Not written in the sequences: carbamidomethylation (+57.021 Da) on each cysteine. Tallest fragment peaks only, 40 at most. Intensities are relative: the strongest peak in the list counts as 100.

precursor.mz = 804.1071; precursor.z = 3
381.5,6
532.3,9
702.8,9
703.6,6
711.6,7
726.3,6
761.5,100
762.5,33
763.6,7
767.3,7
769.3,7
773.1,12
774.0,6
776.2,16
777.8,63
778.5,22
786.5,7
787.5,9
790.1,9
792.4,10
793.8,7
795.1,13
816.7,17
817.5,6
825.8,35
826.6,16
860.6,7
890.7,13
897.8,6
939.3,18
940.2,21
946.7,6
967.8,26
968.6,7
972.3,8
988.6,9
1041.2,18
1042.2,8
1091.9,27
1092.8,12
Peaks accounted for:
y(7)	761.5
y(7)^2	381.5
y(8) +V	860.6
y(9) +Q	988.6
y(14)^2	777.8
y(16)^2 +IL	890.7
y(17)^2 +P	939.3
y(18)^2 +G	967.8
y(19)^2 +F	1041.2
y(20)^2 +T	1091.9
b(14)^2	776.2
b(15)^2 +V	825.8
b(7)-H2O	726.3
y(7)+i	762.5
Rank 1: EVTFGPILSHVLEQVPAAFDIK (fairly confident, 90%)
Modifications: none
Elemental formula: C113H176N26O32
Calculated mass: 2409.2944 Da
Explained intensity: 60%
Backbone bonds with an ion: 9 of 21
Measured neutral mass: 2409.299 Da

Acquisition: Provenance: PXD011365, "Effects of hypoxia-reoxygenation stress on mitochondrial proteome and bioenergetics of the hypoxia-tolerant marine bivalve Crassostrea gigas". The analysed material came from Magallana gigas. The sample: material: gill mitochondria; extract: phosphoprotein-enriched mitochondrial proteins. Protease used: trypsin. The fragment scans are low resolution (about ±0.5 m/z).